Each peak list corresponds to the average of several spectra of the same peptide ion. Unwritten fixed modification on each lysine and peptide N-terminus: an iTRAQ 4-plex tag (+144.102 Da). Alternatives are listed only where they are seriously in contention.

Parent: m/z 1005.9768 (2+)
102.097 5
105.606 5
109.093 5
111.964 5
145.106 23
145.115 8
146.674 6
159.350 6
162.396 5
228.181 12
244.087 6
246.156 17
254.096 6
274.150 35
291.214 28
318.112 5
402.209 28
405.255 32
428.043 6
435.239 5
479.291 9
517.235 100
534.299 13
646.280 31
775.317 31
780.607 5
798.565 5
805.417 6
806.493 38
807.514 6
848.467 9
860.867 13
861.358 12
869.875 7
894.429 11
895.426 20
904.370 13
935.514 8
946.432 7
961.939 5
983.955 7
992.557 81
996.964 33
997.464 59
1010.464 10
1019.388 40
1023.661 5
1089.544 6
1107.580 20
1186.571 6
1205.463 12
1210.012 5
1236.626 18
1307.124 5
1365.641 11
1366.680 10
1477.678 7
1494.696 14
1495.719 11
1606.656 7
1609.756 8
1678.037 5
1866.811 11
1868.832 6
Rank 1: EQDEEEDGEKENK
Chance of being right: 0.99
Mods: only the fixed ones | Formula: C73[13C]9H131N20[15N]3O35 | Calculated mass: 2009.9391 Da | Explained intensity: 73% | Protein: Surface protein P113 (P113, Q8ILP3) | Location: 856-868 | Species: Plasmodium falciparum
Annotated peaks:
ion	m/z
y1	291.214
y2	405.255
y3	534.299
y4	806.493
y6	992.557
y7	1107.580
y8	1236.626
y9	1365.641
y10	1494.696
y11	1609.756
b1	274.150
b2	402.209
b3	517.235
b4	646.280
b5	775.317
b6	904.370
b7	1019.388
b9	1205.463
b12²⁺	860.867
a1	246.156
precursor-H2O²⁺	996.964
precursor-NH3²⁺	997.464
intact tag	145.106
b12²⁺ iso1	861.358
y10 iso1	1495.719

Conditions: Taxon: Plasmodium falciparum. Tandem mass spectra were obtained by HCD.